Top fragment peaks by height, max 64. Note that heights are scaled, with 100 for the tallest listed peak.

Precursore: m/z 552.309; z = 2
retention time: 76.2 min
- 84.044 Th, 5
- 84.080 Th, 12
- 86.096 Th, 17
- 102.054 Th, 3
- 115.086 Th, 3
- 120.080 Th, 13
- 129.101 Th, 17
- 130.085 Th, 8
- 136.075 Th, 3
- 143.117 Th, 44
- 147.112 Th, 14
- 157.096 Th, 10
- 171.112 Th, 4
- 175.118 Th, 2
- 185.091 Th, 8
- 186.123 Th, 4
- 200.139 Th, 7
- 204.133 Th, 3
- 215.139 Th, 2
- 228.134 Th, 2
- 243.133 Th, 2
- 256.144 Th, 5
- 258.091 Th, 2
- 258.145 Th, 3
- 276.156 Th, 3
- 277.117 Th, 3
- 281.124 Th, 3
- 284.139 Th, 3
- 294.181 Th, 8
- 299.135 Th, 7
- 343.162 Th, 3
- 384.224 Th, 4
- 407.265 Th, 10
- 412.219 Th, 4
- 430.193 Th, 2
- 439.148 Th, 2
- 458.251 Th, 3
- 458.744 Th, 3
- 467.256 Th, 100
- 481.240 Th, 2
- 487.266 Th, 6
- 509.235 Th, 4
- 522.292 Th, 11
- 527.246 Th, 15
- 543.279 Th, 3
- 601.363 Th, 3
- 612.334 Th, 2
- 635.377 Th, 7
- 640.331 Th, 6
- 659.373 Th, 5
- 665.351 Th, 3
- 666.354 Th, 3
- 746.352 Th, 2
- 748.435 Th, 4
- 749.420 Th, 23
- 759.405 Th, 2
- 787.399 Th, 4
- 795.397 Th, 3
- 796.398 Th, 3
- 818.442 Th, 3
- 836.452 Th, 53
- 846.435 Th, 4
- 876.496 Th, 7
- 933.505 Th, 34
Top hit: GIPSNIDLFK
Assignment confidence: secure
Competing matches: none found
Mods: none
Bond coverage: 8 of 9
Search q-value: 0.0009
Residues whose order the peaks leave open: G1-I2
Ions assigned: 147.112 = y1; 294.181 = y2; 407.265 = y3; 522.292 = y4; 635.377 = y5; 749.420 = y6; 836.452 = y7; 933.505 = y8; 467.256 = y8++; 171.112 = b2; 129.101 = y1-H2O; 130.085 = y1-NH3; 818.442 = y7-H2O; 458.251 = y8-H2O++; 458.744 = y8-NH3++; 143.117 = a2; 157.096 = int PS-CO; 185.091 = int PS; 200.139 = int NI-CO; 228.134 = int NI; 281.124 = int PSN-H2O; 299.135 = int PSN; 343.162 = int NID; 412.219 = int IPSN; 430.193 = int SNID; 527.246 = int PSNID; 640.331 = int PSNIDL; 84.080 = imm. K-NH3; 86.096 = imm. L/I; 120.080 = imm. F

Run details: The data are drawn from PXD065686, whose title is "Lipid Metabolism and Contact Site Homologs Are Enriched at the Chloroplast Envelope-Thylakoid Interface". Sample: Lathyrus oleraceus. Sample conditions: material: chloroplast membrane fraction; extract: sucrose gradient membrane fraction, in-gel tryptic digest. For digestion, trypsin was used. Mass spectrometer: Orbitrap Eclipse.